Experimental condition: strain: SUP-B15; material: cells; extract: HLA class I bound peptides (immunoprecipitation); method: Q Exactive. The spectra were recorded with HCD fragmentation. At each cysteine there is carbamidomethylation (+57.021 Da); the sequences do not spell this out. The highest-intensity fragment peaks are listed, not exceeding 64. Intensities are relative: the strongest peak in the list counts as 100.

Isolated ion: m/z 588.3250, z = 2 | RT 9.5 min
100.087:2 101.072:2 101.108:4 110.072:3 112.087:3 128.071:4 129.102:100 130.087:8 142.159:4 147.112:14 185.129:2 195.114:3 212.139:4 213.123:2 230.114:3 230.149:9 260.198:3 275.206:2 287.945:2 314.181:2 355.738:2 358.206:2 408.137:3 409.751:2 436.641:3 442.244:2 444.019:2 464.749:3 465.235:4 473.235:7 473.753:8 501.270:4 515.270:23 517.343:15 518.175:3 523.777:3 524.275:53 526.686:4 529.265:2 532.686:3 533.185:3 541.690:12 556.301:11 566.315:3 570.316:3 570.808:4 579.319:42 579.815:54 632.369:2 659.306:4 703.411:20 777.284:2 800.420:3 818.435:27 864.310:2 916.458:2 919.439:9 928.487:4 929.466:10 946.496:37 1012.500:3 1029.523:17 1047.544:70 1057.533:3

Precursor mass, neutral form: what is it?
(m/z − 1.00728) × 2 = 1174.635 Da.

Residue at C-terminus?
Lysine, symbol K.

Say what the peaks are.
* 147.11 = y1 +K
* 260.20 = y2 +L
* 517.34 = y4 +RT
* 632.37 = y5 +D
* 703.41 = y6 +A
* 818.44 = y7 +D
* 946.50 = y8 +Q
* 473.75 = y8^2+
* 1047.54 = y9 +T
* 524.28 = y9^2+
* 230.15 = b2 +KT
* 358.21 = b3 +Q
* 473.24 = b4 +D
* 659.31 = b6 +AD
* 916.46 = b8 +RT
* 1029.52 = b9 +L
* 515.27 = b9^2+
* 129.10 = y1-H2O
* 130.09 = y1-NH3
* 800.42 = y7-H2O
* 928.49 = y8-H2O
* 929.47 = y8-NH3
* 464.75 = y8-H2O^2+
* 465.24 = y8-NH3^2+
* 212.14 = b2-H2O
* 213.12 = b2-NH3
* 1012.50 = b9-NH3
* 101.11 = a1
* 579.32 = parent-H2O^2+
* 579.82 = parent-NH3^2+
* 230.11 = TQ internal
* 101.07 = imm(Q)
* 112.09 = imm(R-NH3)

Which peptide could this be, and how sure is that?
KTQDADRTLK (99%)

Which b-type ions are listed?
b2, b3, b4, b6, b8 and b9.

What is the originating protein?
Plexin-A3 (PLXNA3, P51805), residues 1245 to 1254.

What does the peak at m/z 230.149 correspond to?
That peak, m/z 230.149, is b2: the first 2 residues (KT), charge 1+.